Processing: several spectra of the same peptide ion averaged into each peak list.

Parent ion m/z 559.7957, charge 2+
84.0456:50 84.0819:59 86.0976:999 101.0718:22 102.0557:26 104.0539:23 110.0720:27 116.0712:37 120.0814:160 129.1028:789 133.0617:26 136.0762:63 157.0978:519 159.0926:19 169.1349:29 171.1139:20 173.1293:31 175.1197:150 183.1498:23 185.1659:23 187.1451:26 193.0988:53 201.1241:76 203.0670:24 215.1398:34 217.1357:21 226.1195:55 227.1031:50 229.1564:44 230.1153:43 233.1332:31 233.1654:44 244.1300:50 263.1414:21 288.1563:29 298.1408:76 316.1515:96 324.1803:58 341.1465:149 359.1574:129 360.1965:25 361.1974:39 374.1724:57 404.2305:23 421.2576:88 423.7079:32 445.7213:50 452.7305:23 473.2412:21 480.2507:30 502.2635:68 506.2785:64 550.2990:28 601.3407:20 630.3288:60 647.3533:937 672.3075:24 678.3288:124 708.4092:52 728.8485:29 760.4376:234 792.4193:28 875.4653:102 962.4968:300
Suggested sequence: [Carbamyl]-ISDIPEFVR
Assignment confidence: firm, 99%
Modified residues: carbamylation on the N-terminus
Molecular formula: C50H79N13O16
Theoretical neutral mass: 1117.5768 Da
Intensity explained: 78%
Cleavages seen: 7 of 8
Protein: Aspartate ammonia-lyase (aspA, P0AC38)
Residues: 41-49
Protein's organism: Escherichia coli
Annotation:
imm E-H2O 84.0456
imm L/I 86.0976
imm E 102.0557
imm F 120.0814
a1 129.1028
b1 157.0978
y1 175.1197
int SD 203.0670
b2-H2O 226.1195
int PE 227.1031
b2 244.1300
int SDI-H2O 298.1408
int SDI 316.1515
y5++ 324.1803
b3-H2O 341.1465
b3 359.1574
int PEF 374.1724
y3-NH3 404.2305
y3 421.2576
y8-NH3++ 473.2412
y4 550.2990
y5-NH3 630.3288
y5 647.3533
y6 760.4376
y7 875.4653
y8 962.4968

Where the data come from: Material from Escherichia coli was analysed. MS/MS fragmentation: HCD.